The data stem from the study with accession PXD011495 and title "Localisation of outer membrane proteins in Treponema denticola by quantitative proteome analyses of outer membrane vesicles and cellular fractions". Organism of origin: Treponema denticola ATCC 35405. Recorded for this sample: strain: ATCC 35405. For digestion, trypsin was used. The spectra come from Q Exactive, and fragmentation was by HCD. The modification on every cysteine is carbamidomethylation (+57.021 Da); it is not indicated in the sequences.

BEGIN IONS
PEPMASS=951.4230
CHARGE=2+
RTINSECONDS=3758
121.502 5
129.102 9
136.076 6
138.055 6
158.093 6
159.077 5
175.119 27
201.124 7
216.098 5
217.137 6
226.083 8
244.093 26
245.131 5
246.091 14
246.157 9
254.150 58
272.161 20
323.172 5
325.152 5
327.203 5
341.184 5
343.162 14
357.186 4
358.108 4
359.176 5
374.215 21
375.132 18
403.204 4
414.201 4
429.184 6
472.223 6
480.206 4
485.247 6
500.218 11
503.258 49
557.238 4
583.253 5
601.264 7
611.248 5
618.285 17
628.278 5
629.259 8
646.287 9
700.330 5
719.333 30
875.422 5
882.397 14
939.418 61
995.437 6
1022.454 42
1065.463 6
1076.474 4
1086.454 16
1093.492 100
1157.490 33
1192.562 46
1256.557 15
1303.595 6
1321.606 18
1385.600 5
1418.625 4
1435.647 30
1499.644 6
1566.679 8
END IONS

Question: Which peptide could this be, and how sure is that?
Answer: ASLMNEVAM[Oxidation]GYTDEQAR
Confidence in the match: confident
Close rivals: none in contention

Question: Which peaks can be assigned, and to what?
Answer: immonium Y = 136.076 | y1-NH3 = 158.093 | b2 = 159.077 | y1 = 175.119 | int. SL = 201.124 | int. NE-CO = 216.098 | int. LM-CO = 217.137 | int. NE-H2O = 226.083 | int. NE = 244.093 | int. LM = 245.131 | int. MN = 246.091 | y2 = 246.157 | b3-H2O = 254.150 | b3 = 272.161 | int. NEV-H2O = 325.152 | int. NEV = 343.162 | y3-NH3 = 357.186 | int. LMN = 359.176 | y3 = 374.215 | int. MNE = 375.132 | b4 = 403.204 | int. NEVA = 414.201 | y4-H2O = 485.247 | b5-NH3 = 500.218 | y4 = 503.258 | y5-NH3 = 601.264 | y5 = 618.285 | b6-H2O = 628.278 | b6-NH3 = 629.259 | b6 = 646.287 | y6 = 719.333 | y7 = 882.397 | y8 = 939.418 | y9-CH4SO = 1022.454 | y9 = 1086.454 | y10-CH4SO = 1093.492 | y10 = 1157.490 | y11-CH4SO = 1192.562 | y11 = 1256.557 | y12-CH4SO = 1321.606 | y12 = 1385.600 | y13-CH4SO = 1435.647 | y13 = 1499.644 | y14-CH4SO = 1566.679

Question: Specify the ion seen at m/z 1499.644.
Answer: m/z 1499.644: y13, the last 13 residues (NEVAMGYTDEQAR), charge 1+.

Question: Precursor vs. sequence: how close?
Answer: The deviation from the calculated m/z of 951.4220 is +1.0 ppm.

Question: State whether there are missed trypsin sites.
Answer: Missed cleavages: none.